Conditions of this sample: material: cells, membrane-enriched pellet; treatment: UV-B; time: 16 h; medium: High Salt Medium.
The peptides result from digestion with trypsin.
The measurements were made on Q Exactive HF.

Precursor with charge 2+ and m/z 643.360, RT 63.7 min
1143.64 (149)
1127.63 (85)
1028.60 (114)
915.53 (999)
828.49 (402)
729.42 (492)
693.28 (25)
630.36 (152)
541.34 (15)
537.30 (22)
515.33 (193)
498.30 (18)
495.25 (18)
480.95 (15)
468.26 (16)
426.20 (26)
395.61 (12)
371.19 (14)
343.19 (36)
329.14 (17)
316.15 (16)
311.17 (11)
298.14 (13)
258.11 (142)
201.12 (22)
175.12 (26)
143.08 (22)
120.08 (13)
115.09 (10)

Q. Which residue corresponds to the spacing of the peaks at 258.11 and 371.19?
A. Observed difference: 113.08. Matching residue: leucine or isoleucine (L/I). Residue mass: 113.08.

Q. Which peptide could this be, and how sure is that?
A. AADLSVVDNLIR
Confidence in the match: firm, 99%

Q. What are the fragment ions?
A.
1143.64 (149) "y10"
1127.63 (85) "none"
1028.60 (114) "y9"
915.53 (999) "y8"
828.49 (402) "y7"
729.42 (492) "y6"
693.28 (25) "none"
630.36 (152) "y5"
541.34 (15) "none"
537.30 (22) "none"
515.33 (193) "y4"
498.30 (18) "y4-NH3"
495.25 (18) "none"
480.95 (15) "none"
468.26 (16) "none"
426.20 (26) "none"
395.61 (12) "none"
371.19 (14) "b4"
343.19 (36) "none"
329.14 (17) "int(VDN)"
316.15 (16) "int(DLS)"
311.17 (11) "none"
298.14 (13) "int(DLS-H2O)"
258.11 (142) "b3"
201.12 (22) "int(LS)"
175.12 (26) "y1"
143.08 (22) "b2"
120.08 (13) "none"
115.09 (10) "a2"

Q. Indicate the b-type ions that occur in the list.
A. b2, b3 and b4.

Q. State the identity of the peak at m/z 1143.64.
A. Ion: y10. m/z: 1143.64. Corresponds to the last 10 residues (DLSVVDNLIR), charge 1+.